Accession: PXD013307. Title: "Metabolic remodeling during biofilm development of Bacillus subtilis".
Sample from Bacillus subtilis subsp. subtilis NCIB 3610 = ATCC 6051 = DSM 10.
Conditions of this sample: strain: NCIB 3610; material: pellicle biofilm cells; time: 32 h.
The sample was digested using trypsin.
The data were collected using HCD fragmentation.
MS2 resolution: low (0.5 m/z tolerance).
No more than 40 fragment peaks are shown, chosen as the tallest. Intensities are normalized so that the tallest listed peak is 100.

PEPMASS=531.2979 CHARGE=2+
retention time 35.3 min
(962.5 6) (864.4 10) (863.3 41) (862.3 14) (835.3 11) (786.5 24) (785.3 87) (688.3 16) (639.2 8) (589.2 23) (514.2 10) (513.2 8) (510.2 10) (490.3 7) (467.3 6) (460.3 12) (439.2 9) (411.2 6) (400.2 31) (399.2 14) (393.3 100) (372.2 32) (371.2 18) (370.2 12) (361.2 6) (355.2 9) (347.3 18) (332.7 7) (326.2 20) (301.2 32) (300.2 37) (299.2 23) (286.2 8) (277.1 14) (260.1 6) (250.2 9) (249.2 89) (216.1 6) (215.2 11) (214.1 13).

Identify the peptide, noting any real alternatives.
* YIPVEIAEK (confidence 99%)

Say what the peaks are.
y3 = 347.3; y4 = 460.3; y5 = 589.2; y6 = 688.3; y7 = 785.3; y7 2+ = 393.3; b2 = 277.1; b2-NH3 = 260.1; a2 = 249.2

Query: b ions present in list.
b2.

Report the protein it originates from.
Transcriptional regulatory protein LevR (levR, P23914), residues 68 to 76.